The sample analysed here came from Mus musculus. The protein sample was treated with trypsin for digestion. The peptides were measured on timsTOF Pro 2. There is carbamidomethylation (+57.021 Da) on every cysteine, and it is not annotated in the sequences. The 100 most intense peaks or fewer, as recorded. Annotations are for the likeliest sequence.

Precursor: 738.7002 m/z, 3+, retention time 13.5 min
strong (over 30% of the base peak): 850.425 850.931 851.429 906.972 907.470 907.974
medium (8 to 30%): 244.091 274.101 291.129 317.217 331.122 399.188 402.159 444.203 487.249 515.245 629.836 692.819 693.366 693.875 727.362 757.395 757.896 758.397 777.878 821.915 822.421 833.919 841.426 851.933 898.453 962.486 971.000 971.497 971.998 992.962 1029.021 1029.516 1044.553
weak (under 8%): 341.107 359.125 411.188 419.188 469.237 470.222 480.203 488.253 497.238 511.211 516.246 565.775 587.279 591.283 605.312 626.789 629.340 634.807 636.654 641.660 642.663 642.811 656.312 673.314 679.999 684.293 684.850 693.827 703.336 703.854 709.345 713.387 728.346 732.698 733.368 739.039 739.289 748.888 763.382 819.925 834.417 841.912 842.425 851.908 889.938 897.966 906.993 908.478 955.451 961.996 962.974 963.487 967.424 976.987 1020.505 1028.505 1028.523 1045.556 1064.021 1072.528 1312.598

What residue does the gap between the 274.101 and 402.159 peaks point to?
The difference is 128.058, which corresponds to glutamine (Q), residue mass 128.059.

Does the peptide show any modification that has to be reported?
No, none to report.

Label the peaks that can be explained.
y16++ isotope	850.931
y16++	850.425
y16++ 2nd isotope	851.429
y17++ isotope	907.470
y17++	906.972
y17++ 2nd isotope	907.974
y14++	757.395
y18++	971.000
y15++ isotope	822.421
y16++ 3rd isotope	851.933
y16-H2O++	841.426
b5+	515.245
y14++ isotope	757.896
b4+	402.159
y18++ 2nd isotope	971.998
y13++	693.366
y15++	821.915
y17-NH3++	898.453
y18-NH3++	962.486
a5+	487.249
DQ internal	244.091
y18++ isotope	971.497
b3+	274.101
SDQ internal	331.122
y14++ 2nd isotope	758.397
y3+	317.217
y10+	1044.553
y18-H2O++	961.996
b5-H2O+	497.238
y19++	1028.523
y17++ 3rd isotope	908.478
y14-NH3++	748.888
y12++	629.340
y17-H2O++	897.966
b5+ isotope	516.246
b7-NH3+	684.293
y13-NH3++	684.850
y10+ isotope	1045.556
a5+ isotope	488.253
y16-NH3++	841.912
y7+	713.387
p-H2O+++	732.698

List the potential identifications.
ASDQLGEQQGRPFSSTHAAVK
Confidence: 99%